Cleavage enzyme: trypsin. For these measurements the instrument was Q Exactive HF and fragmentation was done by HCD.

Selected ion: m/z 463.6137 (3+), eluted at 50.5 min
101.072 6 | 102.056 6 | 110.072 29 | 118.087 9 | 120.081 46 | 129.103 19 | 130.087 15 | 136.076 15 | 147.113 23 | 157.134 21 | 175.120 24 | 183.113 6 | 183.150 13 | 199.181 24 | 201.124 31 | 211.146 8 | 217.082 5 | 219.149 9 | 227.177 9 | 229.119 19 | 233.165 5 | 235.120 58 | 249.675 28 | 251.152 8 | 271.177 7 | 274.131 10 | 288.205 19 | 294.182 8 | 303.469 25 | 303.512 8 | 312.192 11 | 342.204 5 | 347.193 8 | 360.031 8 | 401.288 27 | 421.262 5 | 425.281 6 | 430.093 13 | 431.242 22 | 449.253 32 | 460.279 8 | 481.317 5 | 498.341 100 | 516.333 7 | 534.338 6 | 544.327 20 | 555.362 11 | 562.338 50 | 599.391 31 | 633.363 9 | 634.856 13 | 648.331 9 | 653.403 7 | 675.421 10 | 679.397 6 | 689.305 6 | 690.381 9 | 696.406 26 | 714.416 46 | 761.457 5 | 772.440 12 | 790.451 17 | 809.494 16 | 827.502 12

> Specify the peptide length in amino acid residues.
The peptide has 12 residues.

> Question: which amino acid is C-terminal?
Arginine, R.

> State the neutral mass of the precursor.
First m/z − 1.00728, then × 3: 1387.819 Da.

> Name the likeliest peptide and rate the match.
HPTIILDTPILR (high, 99%)

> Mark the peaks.
110.072 -> immonium H | 175.120 -> y1 | 183.150 -> int(PI-CO) | 199.181 -> int(II-CO) | 201.124 -> int(LD-CO) | 211.146 -> int(PI) | 217.082 -> int(DT) | 227.177 -> int(II) | 229.119 -> int(LD) | 235.120 -> b2 | 249.675 -> y4++ | 271.177 -> y2-NH3 | 288.205 -> y2 | 294.182 -> int(PTI-H2O) | 312.192 -> int(PTI) | 342.204 -> int(ILD) | 401.288 -> y3 | 425.281 -> int(PTII) | 431.242 -> b4-H2O | 449.253 -> b4 | 481.317 -> y4-NH3 | 498.341 -> y4 | 544.327 -> b5-H2O | 562.338 -> b5 | 599.391 -> y5 | 675.421 -> b6 | 696.406 -> y6-H2O | 714.416 -> y6 | 772.440 -> b7-H2O | 790.451 -> b7 | 809.494 -> y7-H2O | 827.502 -> y7

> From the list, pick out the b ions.
b2, b4, b5, b6 and b7.